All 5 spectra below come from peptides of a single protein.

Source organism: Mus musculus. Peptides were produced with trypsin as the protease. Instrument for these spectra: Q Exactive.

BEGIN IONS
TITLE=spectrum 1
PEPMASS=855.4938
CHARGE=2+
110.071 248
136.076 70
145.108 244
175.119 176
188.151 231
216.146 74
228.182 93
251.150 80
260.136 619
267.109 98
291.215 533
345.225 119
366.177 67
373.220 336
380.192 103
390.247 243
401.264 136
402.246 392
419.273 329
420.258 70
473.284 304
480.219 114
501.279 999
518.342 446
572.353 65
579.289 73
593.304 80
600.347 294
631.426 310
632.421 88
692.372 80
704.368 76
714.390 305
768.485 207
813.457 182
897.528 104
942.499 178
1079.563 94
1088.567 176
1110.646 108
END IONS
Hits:
* (itraq4)-DLQVNVEHLVQK(itraq4): 99%
Fragment annotation: 501.28 (b3), 260.14 (b1), 291.22 (y1), 518.34 (y3), 402.25 (y2-NH3), 373.22 (b2), 419.27 (y2), 631.43 (y4), 714.39 (b5), 473.28 (a3), 600.35 (b4), 110.07 (immonium H), 145.11 (cleaved tag), 768.49 (y5), 813.46 (b6), 942.50 (b7), 401.26 (y2-H2O), 345.23 (a2), 480.22 (internal NVEH), 1110.65 (y8), 897.53 (y6), 380.19 (internal EHL), 267.11 (internal EH), 1079.56 (b8), 251.15 (internal HL), 366.18 (internal VEH), 572.35 (a4)

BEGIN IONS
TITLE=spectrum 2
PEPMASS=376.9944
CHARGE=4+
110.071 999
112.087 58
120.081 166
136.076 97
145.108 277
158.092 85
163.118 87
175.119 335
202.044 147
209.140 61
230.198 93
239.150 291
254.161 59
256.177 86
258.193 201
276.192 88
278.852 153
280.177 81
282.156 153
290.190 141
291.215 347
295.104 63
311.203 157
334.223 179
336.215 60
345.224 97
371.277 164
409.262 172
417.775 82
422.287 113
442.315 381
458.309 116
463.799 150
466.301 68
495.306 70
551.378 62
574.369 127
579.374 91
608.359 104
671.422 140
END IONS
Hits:
* (itraq4)-LLAHVRPPVSK(itraq4): 99%
Fragment annotation: 110.07 (immonium H), 442.32 (b3), 291.22 (y1), 145.11 (cleaved tag), 258.19 (b1), 409.26 (b6-NH3(2+)), 371.28 (b2), 311.20 (b7(3+)), 278.85 (b6(3+)), 463.80 (y7(2+)), 290.19 (b4(2+)), 671.42 (y5), 574.37 (y4), 230.20 (a1), 579.37 (b4), 256.18 (internal VR), 417.78 (b6(2+)), 466.30 (b7(2+)), 551.38 (a4), 336.22 (y5(2+)), 254.16 (internal RP), 112.09 (immonium R-NH3)

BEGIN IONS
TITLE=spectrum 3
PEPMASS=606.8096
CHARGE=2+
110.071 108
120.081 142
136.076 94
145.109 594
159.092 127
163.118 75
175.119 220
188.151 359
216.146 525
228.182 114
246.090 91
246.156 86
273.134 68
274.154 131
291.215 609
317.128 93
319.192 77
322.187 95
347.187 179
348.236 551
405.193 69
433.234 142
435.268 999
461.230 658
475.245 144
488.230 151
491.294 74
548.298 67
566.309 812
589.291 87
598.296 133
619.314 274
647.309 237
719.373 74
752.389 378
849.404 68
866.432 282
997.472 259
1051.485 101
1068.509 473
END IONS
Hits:
* (itraq4)-AMNWMSGK(itraq4): 99%
Fragment annotation: 435.27 (y3), 566.31 (y4), 461.23 (b3), 291.22 (y1), 145.11 (cleaved tag), 348.24 (y2), 216.15 (b1), 752.39 (y5), 188.15 (a1), 866.43 (y6), 619.31 (a4), 997.47 (y7), 647.31 (b4), 347.19 (b2), 433.23 (a3), 598.30 (precursor-NH3(2+)), 159.09 (immonium W), 246.09 (internal MN), 319.19 (a2), 849.40 (y6-NH3), 548.30 (y4-H2O)

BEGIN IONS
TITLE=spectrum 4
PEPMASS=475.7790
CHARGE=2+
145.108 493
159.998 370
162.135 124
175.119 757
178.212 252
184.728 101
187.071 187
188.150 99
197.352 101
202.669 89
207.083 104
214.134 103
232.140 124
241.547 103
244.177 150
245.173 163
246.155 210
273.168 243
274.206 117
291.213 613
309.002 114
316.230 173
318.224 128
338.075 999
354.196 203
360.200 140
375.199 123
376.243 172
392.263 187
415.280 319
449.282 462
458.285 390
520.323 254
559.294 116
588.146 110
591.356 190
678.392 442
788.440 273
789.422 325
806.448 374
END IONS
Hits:
* (itraq4)-QSAAGTK(itraq4): 99%
Fragment annotation: 291.21 (y1), 145.11 (cleaved tag), 449.28 (y3), 678.39 (y6), 520.32 (y4), 273.17 (b1), 591.36 (y5), 392.26 (y2), 245.17 (a1), 360.20 (b2), 559.29 (b5)

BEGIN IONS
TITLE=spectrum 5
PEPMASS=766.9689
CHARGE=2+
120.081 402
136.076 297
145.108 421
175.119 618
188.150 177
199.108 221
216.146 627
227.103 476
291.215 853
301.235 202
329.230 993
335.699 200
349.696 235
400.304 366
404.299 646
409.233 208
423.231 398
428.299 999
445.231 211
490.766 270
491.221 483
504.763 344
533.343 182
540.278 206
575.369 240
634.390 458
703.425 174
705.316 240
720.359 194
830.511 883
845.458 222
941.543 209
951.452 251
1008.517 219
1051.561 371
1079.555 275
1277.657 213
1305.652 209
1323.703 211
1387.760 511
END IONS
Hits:
* (itraq4)-ALVFQPVTELK(itraq4): 99%
Fragment annotation: 428.30 (b3), 329.23 (b2), 830.51 (y6), 291.22 (y1), 404.30 (y2), 216.15 (b1), 634.39 (y4), 145.11 (cleaved tag), 120.08 (immonium F), 400.30 (a3), 575.37 (b4), 941.54 (y7-NH3), 301.24 (a2), 533.34 (y3), 188.15 (a1), 703.43 (b5)

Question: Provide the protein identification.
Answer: ATP-dependent 6-phosphofructokinase, muscle type (Pfkm, P47857).

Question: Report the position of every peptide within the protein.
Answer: LLAHVRPPVSK (387-397), QSAAGTK (558-564), DLQVNVEHLVQK (604-615), AMNWMSGK (683-690), ALVFQPVTELK (717-727).

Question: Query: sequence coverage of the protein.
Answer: The peptides include 49 of the 780 residues of the protein (6%).